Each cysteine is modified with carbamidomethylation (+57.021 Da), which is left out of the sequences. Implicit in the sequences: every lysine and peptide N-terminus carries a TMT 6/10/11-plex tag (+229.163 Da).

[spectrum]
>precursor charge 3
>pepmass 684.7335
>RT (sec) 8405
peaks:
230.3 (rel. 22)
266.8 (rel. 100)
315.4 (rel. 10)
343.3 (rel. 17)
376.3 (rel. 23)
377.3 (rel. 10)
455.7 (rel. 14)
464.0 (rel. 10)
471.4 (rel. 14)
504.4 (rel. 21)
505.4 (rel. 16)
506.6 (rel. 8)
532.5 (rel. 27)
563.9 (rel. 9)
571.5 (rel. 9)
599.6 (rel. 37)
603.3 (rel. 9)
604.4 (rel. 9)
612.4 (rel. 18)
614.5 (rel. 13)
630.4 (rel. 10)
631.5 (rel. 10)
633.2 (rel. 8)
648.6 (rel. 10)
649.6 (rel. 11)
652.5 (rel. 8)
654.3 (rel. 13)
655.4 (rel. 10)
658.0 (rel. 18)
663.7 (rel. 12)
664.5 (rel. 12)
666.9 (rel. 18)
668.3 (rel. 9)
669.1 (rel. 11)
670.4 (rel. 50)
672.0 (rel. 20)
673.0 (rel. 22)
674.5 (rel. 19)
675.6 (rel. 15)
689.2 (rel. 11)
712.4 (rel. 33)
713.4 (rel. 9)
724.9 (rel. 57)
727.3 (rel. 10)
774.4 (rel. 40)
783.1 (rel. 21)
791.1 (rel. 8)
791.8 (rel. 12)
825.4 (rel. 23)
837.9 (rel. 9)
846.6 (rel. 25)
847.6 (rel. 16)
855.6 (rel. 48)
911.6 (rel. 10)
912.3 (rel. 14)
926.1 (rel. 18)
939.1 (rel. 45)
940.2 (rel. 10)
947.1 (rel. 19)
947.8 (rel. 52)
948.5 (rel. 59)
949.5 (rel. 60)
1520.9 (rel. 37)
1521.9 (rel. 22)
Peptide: IQQILTSTGFSDKR
Probability correct: 0.98
Modified residues: only the fixed ones | Formula: C85[13C]8H156N22[15N]2O27 | Calculated monoisotopic mass: 2051.1781 Da | Cleavages seen: 7 of 13 | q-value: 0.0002 | Protein's organism: Homo sapiens | Measured neutral mass: 2051.179 Da
Ions assigned:
- 266.8: y2²⁺
- 855.6: y13²⁺
- 599.6: b3
- 1520.9: b12
- 712.4: b4
- 532.5: y2
- 825.4: b5
- 1521.9: b12 M+1
- 343.3: b1
- 471.4: b2
- 614.5: y9²⁺
- 791.8: y12²⁺
- 630.4: y3-NH3
- 315.4: a1
- 727.3: y11²⁺
- 563.9: y8²⁺
- 571.5: a3
- 713.4: b4 M+1

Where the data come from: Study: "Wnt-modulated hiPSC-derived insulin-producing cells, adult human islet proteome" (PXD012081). The sample comes from Homo sapiens. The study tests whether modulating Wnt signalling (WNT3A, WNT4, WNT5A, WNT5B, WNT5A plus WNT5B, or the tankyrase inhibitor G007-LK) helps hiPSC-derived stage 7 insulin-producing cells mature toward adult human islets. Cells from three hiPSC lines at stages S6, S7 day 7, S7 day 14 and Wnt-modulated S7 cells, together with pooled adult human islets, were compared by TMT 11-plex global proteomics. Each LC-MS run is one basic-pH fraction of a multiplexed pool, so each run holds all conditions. The sample: run type: fraction series; material: hiPSC-derived pancreatic endocrine cells and adult pancreatic islets (mixed in TMT pool); extract: basic pH reversed-phase peptide fraction. Digest: trypsin. The instrument was Orbitrap Fusion, and the fragmentation method was CID. Low-resolution MS/MS; allow 0.5 m/z on fragment masses.